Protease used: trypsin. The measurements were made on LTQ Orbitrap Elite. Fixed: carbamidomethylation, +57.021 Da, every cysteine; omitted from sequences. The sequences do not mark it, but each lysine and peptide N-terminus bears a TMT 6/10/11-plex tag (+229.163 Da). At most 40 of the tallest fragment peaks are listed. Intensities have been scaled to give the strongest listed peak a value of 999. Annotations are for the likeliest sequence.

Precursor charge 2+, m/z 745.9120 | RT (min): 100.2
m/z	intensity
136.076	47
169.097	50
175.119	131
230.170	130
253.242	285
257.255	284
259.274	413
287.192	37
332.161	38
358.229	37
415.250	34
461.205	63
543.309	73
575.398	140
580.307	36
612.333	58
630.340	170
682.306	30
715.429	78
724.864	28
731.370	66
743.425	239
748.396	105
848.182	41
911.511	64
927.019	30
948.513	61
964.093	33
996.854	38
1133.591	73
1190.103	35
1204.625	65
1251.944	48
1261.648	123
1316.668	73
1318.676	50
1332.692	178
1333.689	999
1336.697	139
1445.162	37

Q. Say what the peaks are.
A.
| m/z | ion |
|---|---|
| 175.119 | y1 +R |
| 580.307 | y4 +YEL |
| 748.396 | y6 +PA |
| 948.513 | y8 +SL |
| 1133.591 | y10 +GQ |
| 1204.625 | y11 +A |
| 287.192 | b1 +G |
| 358.229 | b2 +A |
| 415.250 | b3 +G |
| 543.309 | b4 +Q |
| 630.340 | b5 +S |
| 743.425 | b6 +L |
| 911.511 | b8 +PA |
| 731.370 | y6-NH3 |
| 612.333 | b5-H2O |
| 715.429 | a6 |
| 332.161 | internal-PAY |
| 461.205 | internal-PAYE |
| 136.076 | imm. Y |
| 230.170 | tag ion |

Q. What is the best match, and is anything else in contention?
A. GAGQSLPAYELR (0.99)

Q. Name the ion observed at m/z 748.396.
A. m/z 748.396 represents y6, namely the last 6 residues (PAYELR), charge 1+.